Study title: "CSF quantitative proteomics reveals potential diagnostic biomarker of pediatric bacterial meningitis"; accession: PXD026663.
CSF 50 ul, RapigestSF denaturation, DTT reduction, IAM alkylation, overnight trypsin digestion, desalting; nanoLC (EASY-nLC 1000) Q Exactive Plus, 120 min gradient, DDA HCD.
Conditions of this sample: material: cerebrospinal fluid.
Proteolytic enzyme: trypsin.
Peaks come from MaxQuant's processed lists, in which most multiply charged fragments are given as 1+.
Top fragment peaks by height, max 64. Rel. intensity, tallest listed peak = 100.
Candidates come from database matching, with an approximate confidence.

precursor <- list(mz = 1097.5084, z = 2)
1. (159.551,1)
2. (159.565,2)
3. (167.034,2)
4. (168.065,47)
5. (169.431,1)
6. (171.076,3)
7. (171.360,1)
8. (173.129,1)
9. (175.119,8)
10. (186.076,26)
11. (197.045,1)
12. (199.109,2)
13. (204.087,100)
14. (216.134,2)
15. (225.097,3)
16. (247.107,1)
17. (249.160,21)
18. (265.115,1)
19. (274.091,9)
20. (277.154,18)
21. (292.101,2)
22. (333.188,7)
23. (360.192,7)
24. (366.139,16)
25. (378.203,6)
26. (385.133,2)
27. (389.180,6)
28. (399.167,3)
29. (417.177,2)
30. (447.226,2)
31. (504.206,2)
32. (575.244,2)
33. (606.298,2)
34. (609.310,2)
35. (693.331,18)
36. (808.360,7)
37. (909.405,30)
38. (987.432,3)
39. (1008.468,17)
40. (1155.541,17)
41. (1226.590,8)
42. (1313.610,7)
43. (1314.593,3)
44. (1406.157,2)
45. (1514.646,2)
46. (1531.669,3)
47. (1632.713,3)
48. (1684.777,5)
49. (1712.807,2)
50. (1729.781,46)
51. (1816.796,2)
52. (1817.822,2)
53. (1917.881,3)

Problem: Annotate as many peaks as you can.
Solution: 1729.781: y15 | 909.405: y8 | 249.160: a2 | 277.154: b2 | 693.331: y6 | 1155.541: y10 | 1008.468: y9 | 175.119: y1 | 1226.590: y11 | 1313.610: y12 | 808.360: y7 | 360.192: b3-H2O | 333.188: y3 | 378.203: b3 | 399.167: PTW[Dioxidation]-H2O internal | 1632.713: y14 | 1531.669: y13 | 417.177: PTW[Dioxidation] internal | 447.226: b4-H2O | 1816.796: y16 | 199.109: PT internal | 504.206: SPTW[Dioxidation] internal | 606.298: y5 | 1514.646: y13-NH3 | 575.244: PTW[Dioxidation]SA internal

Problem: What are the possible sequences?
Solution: IYTSPTW[Dioxidation]SAFVTDSSWSAR
Chance of being right: 90%
Alternatives: none

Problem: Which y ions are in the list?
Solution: y1, y3, y5, y6, y7, y8, y9, y10, y11, y12, y13, y14, y15 and y16.

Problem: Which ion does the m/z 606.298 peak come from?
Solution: The signal at m/z 606.298 corresponds to y5, namely the last 5 residues (SWSAR), charge 1+.

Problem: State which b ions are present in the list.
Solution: b2 and b3.